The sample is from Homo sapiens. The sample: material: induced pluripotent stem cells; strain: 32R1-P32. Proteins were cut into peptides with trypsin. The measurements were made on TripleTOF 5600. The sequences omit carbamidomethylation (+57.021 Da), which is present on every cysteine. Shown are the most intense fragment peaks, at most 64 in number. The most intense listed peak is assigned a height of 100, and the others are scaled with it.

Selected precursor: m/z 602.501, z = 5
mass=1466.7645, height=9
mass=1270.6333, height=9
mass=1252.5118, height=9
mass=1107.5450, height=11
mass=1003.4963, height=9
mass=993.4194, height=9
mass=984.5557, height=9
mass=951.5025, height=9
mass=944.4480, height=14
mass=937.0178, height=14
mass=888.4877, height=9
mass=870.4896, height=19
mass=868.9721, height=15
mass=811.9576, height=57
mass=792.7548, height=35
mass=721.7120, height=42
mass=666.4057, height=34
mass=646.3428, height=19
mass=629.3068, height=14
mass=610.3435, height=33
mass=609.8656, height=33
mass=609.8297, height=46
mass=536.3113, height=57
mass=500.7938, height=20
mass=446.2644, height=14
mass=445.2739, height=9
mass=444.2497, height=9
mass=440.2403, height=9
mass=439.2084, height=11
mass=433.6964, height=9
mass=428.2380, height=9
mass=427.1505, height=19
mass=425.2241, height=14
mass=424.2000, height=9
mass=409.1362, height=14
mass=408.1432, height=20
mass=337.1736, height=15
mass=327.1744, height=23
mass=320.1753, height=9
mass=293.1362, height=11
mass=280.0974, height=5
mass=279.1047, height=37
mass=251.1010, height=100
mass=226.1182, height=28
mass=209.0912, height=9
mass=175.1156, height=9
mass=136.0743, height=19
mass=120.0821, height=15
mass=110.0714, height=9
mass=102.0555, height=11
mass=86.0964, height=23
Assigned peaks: y1 (175.1156), y3 (445.2739), y5 (646.3428), y7^2 (444.2497), y8^2 (500.7938), y9^2 (536.3113), y10^2 (609.8297), y13^2 (811.9576), y15^2 (937.0178), y19^3 (792.7548), b2 (279.1047), b3 (408.1432), y3-NH3 (428.2380), y5-NH3 (629.3068), a2 (251.1010), L/I immonium (86.0964), E immonium (102.0555), H immonium (110.0714), F immonium (120.0821), Y immonium (136.0743)
Top hit: DYEPQTICEHLQYLFALLQNSNRR
Match confidence: 0.90
Molecular formula: C132H202N38O41S
Calculated monoisotopic mass: 3007.4610 Da
Explained intensity: 53%
Backbone bonds with an ion: 12 of 23
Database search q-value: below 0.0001
From protein: Ubiquitin carboxyl-terminal hydrolase 48 (USP48, Q86UV5)
Location: 138-161
Protein's organism: Homo sapiens